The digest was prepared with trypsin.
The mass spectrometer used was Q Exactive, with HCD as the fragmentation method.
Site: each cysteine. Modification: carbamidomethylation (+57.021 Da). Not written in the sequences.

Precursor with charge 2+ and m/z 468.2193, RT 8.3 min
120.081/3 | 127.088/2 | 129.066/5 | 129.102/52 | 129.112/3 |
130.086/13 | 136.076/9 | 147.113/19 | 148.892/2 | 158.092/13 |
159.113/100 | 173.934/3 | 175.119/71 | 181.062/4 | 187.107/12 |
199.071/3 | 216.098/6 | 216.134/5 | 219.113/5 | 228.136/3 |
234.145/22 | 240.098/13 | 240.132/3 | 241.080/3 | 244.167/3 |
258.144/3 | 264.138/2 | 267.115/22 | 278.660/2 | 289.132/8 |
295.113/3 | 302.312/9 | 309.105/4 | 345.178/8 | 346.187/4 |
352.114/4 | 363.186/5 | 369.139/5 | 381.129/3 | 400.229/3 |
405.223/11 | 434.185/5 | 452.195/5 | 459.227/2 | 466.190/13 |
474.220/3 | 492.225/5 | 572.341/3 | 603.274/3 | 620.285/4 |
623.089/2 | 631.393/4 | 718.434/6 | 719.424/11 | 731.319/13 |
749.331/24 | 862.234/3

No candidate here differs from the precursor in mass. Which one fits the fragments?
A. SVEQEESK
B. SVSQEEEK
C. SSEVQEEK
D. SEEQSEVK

Candidate A.

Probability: 99%
Fragment assignments:
- a2, 159.113
- y1-H2O, 129.102
- y6, 749.331
- y2, 234.145
- y1, 147.113
- y1-NH3, 130.086
- y6-H2O, 731.319
- b2, 187.107
- y3-H2O, 345.178
- y3, 363.186
- y2-H2O, 216.134
- y4, 492.225
- y5, 620.285
- y4-H2O, 474.220